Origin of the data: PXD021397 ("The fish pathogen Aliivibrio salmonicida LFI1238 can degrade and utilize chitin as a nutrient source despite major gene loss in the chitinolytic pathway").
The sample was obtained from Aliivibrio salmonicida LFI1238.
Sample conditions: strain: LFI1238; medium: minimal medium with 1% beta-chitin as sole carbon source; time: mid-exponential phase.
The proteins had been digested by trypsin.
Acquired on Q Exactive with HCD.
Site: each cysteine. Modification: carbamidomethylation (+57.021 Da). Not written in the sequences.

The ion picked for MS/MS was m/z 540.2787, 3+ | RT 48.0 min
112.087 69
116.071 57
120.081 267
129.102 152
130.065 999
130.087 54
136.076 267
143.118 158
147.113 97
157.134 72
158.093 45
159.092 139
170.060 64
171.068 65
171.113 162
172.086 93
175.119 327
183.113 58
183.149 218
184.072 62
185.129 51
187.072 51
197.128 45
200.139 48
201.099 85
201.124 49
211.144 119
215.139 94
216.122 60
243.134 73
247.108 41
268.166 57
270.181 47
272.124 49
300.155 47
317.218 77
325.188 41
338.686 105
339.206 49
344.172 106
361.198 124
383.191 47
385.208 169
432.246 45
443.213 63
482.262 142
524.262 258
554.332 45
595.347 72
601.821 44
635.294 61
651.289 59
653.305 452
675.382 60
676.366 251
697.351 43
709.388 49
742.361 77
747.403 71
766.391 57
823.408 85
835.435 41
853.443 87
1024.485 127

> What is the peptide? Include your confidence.
LGVDPLGGSGIEYWR (0.99)

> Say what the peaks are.
175.119  y1
361.198  y2
524.262  y3
653.305  y4
766.391  y5
823.408  y6
1024.485  y9
171.113  b2
270.181  b3
385.208  b4
482.262  b5
595.347  b6
709.388  b8
853.443  b10
158.093  y1-NH3
344.172  y2-NH3
635.294  y4-H2O
835.435  b10-H2O
143.118  a2
183.149  internal PL-CO
211.144  internal PL
215.139  internal IE-CO
243.134  internal IE
268.166  internal PLG
272.124  internal GVD
300.155  internal GIE
325.188  internal PLGG
383.191  internal DPLG
112.087  R-NH3 immonium
136.076  Y immonium
159.092  W immonium

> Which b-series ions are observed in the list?
b2, b3, b4, b5, b6, b8 and b10.

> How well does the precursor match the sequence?
The deviation from the calculated m/z of 540.2790 is -0.5 ppm.

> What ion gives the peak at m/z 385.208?
For m/z 385.208, the assignment is b4: the first 4 residues (LGVD), charge 1+.

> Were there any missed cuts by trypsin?
None.